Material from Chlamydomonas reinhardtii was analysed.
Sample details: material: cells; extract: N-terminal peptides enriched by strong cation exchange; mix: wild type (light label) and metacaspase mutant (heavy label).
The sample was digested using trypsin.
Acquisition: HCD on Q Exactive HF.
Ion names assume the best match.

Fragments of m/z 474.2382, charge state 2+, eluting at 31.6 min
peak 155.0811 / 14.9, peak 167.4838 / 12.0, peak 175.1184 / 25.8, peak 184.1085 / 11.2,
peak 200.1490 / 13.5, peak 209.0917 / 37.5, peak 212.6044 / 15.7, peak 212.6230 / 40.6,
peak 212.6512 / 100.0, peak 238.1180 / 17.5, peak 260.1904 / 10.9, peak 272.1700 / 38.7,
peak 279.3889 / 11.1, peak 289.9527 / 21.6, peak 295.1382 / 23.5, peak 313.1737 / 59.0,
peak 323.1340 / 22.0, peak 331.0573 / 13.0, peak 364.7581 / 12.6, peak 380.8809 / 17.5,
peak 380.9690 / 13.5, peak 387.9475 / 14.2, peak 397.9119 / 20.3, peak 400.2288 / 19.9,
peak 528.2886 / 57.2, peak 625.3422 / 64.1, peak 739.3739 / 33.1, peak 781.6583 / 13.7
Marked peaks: y(6) at 625.34, y(6)++ at 313.17, y(5) at 528.29, y(2) at 272.17, b(2) at 209.09, y(1) at 175.12, a(4) at 295.14, b(4) at 323.13, y(3) at 400.23, a(3) at 238.12, PG internal at 155.08
Candidates: {"(pyro)-QPGGPGAQPR": "99%"}
PTMs: cyclisation to pyroglutamate on the N-terminus
Elemental formula: C40H62N14O13
Calculated monoisotopic mass: 946.4621 Da
Share of listed intensity explained: 50%
Cleavages seen: 6 of 9
From protein: C3H1-type domain-containing protein (CHLRE_13g606750v5, A0A2K3D1I2)
Protein positions: 4095-4104
Residues the ladder does not order: Q1-P2, G6-A7